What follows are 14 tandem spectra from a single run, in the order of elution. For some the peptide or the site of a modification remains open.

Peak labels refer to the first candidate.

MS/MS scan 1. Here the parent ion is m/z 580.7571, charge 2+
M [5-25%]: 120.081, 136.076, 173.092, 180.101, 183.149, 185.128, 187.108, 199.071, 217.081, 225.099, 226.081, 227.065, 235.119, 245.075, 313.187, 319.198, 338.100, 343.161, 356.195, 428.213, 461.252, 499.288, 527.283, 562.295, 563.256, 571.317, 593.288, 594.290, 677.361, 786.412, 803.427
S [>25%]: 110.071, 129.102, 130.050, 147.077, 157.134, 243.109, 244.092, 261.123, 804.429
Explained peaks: 147.077 y1+ | 261.123 y2+ | 185.128 b2+ | 313.187 b3+ | 428.213 b4+ | 527.283 b5+ | 130.050 y1-NH3+ | 243.109 y2-H2O+ | 244.092 y2-NH3+ | 157.134 a2+ | 499.288 a5+ | 343.161 internal-QDV
Proposed peptide: ALQDVEDENQ 95%

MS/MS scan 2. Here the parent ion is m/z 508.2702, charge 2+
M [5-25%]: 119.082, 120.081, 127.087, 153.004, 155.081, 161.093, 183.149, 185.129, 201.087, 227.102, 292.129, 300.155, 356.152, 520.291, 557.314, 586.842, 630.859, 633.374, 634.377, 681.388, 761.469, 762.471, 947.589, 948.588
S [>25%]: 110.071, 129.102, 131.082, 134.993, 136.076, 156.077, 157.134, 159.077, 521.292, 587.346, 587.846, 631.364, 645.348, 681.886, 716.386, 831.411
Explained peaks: 645.348 y5+ | 716.386 y6+ | 831.411 y7+ | 185.129 b2+ | 300.155 b3+ | 157.134 a2+ | 292.129 internal-AGY | 110.071 imm(H) | 136.076 imm(Y)
Proposed peptide: AIDAGYRHI 70%

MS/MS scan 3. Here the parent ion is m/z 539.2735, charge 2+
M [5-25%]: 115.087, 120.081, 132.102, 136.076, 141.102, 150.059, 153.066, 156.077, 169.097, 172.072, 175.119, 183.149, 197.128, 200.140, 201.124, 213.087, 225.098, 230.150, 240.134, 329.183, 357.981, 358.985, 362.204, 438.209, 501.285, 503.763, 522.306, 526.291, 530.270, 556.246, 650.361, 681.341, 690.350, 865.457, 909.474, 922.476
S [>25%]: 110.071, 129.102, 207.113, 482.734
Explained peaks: none made
Proposed peptide: unknown

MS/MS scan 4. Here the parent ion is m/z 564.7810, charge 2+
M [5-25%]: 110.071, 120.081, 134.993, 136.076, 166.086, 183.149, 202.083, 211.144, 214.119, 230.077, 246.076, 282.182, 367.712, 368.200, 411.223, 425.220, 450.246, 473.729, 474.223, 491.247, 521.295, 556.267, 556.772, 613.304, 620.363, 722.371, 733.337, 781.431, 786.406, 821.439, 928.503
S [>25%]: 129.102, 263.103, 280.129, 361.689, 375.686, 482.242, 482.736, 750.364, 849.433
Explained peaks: none made
Proposed peptide: not identified

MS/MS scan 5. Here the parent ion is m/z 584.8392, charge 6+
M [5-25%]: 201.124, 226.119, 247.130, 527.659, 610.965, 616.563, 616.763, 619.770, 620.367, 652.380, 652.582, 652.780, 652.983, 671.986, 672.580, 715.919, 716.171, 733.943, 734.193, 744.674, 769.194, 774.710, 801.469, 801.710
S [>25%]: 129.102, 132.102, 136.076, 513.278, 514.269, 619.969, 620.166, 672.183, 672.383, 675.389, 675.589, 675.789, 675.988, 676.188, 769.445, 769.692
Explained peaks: none made
Proposed peptide: no confident match

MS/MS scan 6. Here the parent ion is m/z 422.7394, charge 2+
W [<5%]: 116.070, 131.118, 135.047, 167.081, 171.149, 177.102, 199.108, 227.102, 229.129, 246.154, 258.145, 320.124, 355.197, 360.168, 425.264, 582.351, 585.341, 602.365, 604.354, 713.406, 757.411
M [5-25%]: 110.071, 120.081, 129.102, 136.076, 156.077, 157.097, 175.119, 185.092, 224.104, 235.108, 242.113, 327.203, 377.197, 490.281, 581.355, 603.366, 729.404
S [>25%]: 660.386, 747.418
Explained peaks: 175.119 y1+ | 246.154 y2+ | 377.197 y3+ | 490.281 y4+ | 603.366 y5+ | 660.386 y6+ | 747.418 y7+ | 185.092 b2+ | 242.113 b3+ | 355.197 b4+ | 229.129 y2-NH3+ | 360.168 y3-NH3+ | 729.404 y7-H2O+ | 167.081 b2-H2O+ | 224.104 b3-H2O+ | 157.097 a2+ | 327.203 a4+ | 258.145 internal-SGL
Proposed peptide: PSGLIMAR 99%

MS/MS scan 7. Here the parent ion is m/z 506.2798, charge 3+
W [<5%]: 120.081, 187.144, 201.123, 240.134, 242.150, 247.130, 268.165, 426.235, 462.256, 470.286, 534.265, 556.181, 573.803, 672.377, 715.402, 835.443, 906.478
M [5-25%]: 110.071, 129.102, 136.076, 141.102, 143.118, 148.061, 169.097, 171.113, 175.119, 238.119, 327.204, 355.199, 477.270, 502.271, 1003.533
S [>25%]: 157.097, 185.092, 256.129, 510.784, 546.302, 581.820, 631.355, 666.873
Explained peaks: 175.119 y1+ | 462.256 y8++ | 510.784 y9++ | 546.302 y10++ | 581.820 y11++ | 631.355 y12++ | 666.873 y13++ | 715.402 y14++ | 477.270 y14+++ | 185.092 b2+ | 256.129 b3+ | 355.199 b4+ | 426.235 b5+ | 672.377 y6-NH3+ | 835.443 y7-NH3+ | 906.478 y8-NH3+ | 1003.533 y9-NH3+ | 502.271 y9-NH3++ | 238.119 b3-H2O+ | 157.097 a2+ | 327.204 a4+ | 141.102 internal-PA-CO | 143.118 internal-AV-CO | 169.097 internal-PA | 171.113 internal-AV | 201.123 internal-LS | 240.134 internal-AAP | 242.150 internal-AVA | 268.165 internal-PAV | 136.076 imm(Y)
Proposed peptide: SPAVAAPAYSRALSR 99%

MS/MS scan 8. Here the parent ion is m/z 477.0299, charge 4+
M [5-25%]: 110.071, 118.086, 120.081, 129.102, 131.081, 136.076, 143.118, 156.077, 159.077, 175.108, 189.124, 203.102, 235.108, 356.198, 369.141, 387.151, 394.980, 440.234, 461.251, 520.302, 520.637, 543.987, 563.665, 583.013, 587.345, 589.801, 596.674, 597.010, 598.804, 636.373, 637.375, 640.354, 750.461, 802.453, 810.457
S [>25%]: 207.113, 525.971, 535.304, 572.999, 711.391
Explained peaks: none made
Proposed peptide: unassigned

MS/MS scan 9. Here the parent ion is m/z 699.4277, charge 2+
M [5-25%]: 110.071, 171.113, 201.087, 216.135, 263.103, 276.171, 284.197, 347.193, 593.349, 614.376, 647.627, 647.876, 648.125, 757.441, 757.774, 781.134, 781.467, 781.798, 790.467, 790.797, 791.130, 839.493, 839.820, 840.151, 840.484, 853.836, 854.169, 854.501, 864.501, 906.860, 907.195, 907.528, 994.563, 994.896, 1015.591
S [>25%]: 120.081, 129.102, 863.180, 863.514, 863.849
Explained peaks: none made
Proposed peptide: unknown

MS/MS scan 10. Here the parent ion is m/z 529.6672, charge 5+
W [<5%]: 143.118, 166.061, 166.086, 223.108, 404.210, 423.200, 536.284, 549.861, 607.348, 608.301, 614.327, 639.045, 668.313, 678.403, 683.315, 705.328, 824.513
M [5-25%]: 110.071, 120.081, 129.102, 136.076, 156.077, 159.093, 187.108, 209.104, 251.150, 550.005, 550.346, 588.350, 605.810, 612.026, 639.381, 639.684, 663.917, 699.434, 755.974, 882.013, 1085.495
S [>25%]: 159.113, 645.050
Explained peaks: 156.077 y1+ | 605.810 y9++ | 404.210 y9+++ | 251.150 b2+ | 668.313 b12++ | 110.071 imm(H) | 159.093 imm(W)
Proposed peptide: LHPLGGWTKDDDVPLDWRMKQH 45%

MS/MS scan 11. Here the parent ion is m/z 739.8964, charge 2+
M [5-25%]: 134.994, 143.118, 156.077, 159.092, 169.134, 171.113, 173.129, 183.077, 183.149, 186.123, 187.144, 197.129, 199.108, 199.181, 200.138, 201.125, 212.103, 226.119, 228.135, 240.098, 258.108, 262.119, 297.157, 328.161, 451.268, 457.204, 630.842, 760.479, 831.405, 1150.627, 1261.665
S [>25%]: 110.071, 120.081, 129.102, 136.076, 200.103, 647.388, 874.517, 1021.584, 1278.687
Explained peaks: none made
Proposed peptide: no confident match

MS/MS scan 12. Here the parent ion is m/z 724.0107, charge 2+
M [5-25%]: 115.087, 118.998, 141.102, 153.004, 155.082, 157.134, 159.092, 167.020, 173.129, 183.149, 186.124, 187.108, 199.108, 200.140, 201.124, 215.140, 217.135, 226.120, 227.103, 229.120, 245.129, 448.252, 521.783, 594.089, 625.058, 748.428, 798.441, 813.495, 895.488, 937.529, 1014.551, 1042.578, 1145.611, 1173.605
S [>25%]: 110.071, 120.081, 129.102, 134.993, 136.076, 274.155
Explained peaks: none made
Proposed peptide: not identified

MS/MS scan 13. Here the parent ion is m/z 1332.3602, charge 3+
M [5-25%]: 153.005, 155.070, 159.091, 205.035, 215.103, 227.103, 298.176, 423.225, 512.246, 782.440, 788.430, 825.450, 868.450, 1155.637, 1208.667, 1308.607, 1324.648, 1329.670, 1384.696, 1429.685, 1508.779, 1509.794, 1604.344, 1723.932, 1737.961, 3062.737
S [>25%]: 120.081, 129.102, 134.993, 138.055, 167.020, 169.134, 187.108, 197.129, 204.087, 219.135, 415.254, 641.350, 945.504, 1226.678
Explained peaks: none made
Proposed peptide: unidentified

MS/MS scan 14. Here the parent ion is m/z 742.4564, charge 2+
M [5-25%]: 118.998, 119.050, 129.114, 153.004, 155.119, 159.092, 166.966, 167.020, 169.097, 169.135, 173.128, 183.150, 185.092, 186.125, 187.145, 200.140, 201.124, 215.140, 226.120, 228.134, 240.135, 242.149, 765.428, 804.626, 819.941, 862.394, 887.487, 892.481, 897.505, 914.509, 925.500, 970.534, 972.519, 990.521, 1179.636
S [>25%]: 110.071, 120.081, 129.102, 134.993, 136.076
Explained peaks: none made
Proposed peptide: none found

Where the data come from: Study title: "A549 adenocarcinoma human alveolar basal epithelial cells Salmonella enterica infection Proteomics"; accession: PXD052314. The study's record names Escherichia coli and Homo sapiens. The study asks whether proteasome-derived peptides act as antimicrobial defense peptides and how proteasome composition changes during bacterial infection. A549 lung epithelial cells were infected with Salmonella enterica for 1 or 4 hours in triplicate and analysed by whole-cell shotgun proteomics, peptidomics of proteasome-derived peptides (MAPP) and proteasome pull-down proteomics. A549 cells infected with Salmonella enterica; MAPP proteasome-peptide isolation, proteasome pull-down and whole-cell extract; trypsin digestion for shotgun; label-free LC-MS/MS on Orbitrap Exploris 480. Recorded for this sample: strain: A549; material: cells. No protease digestion was performed before the peptides were measured. How were the spectra acquired? On Orbitrap Exploris 480, using HCD.